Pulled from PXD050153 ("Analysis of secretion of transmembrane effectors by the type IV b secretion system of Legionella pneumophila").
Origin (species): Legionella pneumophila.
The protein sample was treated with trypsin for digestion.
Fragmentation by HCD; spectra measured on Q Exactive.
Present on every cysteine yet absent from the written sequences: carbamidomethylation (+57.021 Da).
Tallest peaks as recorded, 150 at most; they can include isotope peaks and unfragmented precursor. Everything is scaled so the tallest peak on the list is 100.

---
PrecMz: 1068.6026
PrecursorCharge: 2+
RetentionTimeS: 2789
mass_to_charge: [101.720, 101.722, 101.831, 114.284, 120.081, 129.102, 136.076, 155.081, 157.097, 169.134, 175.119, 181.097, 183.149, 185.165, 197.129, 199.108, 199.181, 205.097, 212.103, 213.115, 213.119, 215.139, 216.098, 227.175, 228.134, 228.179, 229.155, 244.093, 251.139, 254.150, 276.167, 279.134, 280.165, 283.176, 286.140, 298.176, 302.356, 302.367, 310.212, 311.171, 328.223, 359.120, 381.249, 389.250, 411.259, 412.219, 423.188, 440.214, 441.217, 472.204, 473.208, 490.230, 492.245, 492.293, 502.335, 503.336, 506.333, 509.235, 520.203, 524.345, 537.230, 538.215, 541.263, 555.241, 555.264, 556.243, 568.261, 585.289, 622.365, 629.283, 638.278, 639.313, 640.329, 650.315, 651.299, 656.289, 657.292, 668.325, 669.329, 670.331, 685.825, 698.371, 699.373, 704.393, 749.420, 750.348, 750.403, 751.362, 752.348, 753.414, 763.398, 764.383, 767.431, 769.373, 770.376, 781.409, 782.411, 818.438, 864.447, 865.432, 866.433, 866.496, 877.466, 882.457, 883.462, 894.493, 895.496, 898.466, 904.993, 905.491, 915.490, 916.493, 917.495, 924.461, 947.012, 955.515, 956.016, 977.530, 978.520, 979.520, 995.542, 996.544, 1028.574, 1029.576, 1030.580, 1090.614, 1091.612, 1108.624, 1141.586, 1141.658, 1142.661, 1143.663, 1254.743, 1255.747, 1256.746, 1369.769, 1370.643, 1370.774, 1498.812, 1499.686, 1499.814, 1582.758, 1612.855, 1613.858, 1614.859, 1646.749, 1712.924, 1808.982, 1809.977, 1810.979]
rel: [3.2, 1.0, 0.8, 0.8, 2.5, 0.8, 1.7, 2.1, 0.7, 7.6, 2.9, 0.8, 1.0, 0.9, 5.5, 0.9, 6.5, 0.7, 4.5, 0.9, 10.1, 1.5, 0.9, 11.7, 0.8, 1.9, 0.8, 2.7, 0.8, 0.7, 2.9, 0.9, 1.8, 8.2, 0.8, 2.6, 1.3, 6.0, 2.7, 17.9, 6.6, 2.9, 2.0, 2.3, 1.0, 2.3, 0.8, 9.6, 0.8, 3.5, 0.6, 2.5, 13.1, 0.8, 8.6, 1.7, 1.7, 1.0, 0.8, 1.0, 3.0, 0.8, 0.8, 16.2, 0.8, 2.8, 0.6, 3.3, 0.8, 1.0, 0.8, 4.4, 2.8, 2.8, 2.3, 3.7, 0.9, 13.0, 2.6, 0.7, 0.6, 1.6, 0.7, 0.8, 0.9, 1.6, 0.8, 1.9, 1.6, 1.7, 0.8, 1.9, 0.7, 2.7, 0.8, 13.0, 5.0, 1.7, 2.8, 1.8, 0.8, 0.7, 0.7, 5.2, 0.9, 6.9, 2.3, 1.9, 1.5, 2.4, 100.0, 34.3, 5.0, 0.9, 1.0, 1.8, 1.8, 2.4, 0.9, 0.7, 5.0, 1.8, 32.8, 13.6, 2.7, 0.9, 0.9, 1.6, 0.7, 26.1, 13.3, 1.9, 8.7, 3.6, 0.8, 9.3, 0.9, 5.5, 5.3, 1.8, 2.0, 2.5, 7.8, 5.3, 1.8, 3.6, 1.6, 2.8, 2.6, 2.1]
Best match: ILTPVNEDIIIPNSDLITR
ID confidence: moderate
Competing matches: IITPVNEDIIIPNSDLITR (very low)
Precursor neutral mass: 2135.191 Da
Peak assignments for the leading candidate: y1+ +R (175.119) | y2+ +T (276.167) | y3+ +I (389.250) | y4+ +L (502.335) | y6+ +SD (704.393) | y7+ +N (818.438) | y8+ +P (915.490) | y9+ +I (1028.574) | y10+ +I (1141.658) | y11+ +I (1254.743) | y12+ +D (1369.769) | y13+ +E (1498.812) | y14+ +N (1612.855) | y16+ +PV (1808.982) | y16++ (904.993) | y17++ +T (955.515) | b2+ +IL (227.175) | b3+ +T (328.223) | b5+ +PV (524.345) | b7+ +NE (767.431) | b8+ +D (882.457) | b9+ +I (995.542) | b10+ +I (1108.624) | y8-NH3+ (898.466) | b3-H2O+ (310.212) | b5-H2O+ (506.333) | b7-H2O+ (749.420) | b7-NH3+ (750.403) | b8-H2O+ (864.447) | b8-NH3+ (865.432) | b9-H2O+ (977.530) | b9-NH3+ (978.520) | b10-H2O+ (1090.614) | a2+ (199.181) | int(PV-CO) (169.134) | int(TP-H2O) (181.097) | int(PV) (197.129) | int(TP) (199.108) | int(PN) (212.103) | int(LT) (215.139) | int(NE-CO) (216.098) | int(NE) (244.093) | int(TPV-H2O) (280.165) | int(TPV) (298.176) | int(PVN) (311.171) | int(NED) (359.120) | int(LTPV) (411.259) | int(TPVN) (412.219) | int(PVNE) (440.214) | int(NEDI) (472.204) | int(PVNED) (555.241) | int(PNSDLI) (640.329) | int(PVNEDI) (668.325) | b2+ 13C (228.179) | int(PVNE) 13C (441.217) | int(NEDI) 13C (473.208) | y4+ 13C (503.336) | int(PVNED) 13C (556.243) | int(PVNEDI) 13C (669.329) | int(PVNEDI) 13C2 (670.331) | b8-NH3+ 13C (866.433) | b8+ 13C (883.462) | y16++ 13C (905.491) | y8+ 13C (916.493) | y8+ 13C2 (917.495) | y17++ 13C (956.016) | b9-NH3+ 13C (979.520) | b9+ 13C (996.544) | y9+ 13C (1029.576) | y9+ 13C2 (1030.580) | b10-H2O+ 13C (1091.612) | y10+ 13C (1142.661) | y10+ 13C2 (1143.663) | y11+ 13C (1255.747) | y11+ 13C2 (1256.746) | y12+ 13C (1370.774) | y13+ 13C (1499.814) | y14+ 13C (1613.858) | y14+ 13C2 (1614.859) | y16+ 13C (1809.977) | y16+ 13C2 (1810.979)